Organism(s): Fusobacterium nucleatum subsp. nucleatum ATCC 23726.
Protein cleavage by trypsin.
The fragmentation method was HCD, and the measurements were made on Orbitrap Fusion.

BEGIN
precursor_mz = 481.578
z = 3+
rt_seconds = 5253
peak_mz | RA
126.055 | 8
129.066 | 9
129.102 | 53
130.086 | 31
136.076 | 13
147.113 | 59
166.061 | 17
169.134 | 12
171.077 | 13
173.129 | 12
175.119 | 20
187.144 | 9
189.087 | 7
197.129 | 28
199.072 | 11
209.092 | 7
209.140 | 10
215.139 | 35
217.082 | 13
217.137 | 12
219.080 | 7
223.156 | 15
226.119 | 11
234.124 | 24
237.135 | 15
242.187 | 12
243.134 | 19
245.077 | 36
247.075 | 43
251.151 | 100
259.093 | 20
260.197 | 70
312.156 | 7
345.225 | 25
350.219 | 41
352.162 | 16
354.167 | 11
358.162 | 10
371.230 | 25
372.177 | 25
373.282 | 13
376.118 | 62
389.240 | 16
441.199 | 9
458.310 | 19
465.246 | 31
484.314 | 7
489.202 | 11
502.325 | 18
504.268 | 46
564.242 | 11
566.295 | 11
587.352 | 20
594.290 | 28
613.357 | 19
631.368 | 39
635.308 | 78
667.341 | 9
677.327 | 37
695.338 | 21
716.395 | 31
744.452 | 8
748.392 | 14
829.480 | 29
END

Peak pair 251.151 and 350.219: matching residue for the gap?
Delta = 99.068; match: valine (V) (residue mass 99.068).

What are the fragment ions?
{"129.10": "y1-18", "130.09": "y1-17", "147.11": "y1", "187.14": "internal-TL-28", "197.13": "internal-TL-18", "209.14": "internal-HV-28", "215.14": "internal-TL", "217.08": "internal-DE-28", "219.08": "internal-MD-28", "223.16": "a2", "237.14": "internal-HV", "242.19": "y2-18", "245.08": "internal-DE", "247.08": "internal-MD", "251.15": "b2", "260.20": "y2", "350.22": "b3", "352.16": "internal-HVD", "358.16": "internal-DEL", "371.23": "y3-18", "376.12": "internal-MDE", "389.24": "y3", "465.25": "b4", "489.20": "internal-LMDE", "504.27": "y4", "566.30": "a5", "594.29": "b5", "635.31": "y5", "667.34": "a6", "677.33": "b6-18", "695.34": "b6", "748.39": "y6"}

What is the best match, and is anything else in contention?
{"LHVDETLMDELK": "very strong"}
Another precursor seems to contribute: EIMNKLEELGIR/3 at m/z 482.27, with y1 175.12, b2 243.13, y3 345.23, y4 458.31, y5 587.35, y6 716.40, y7 829.48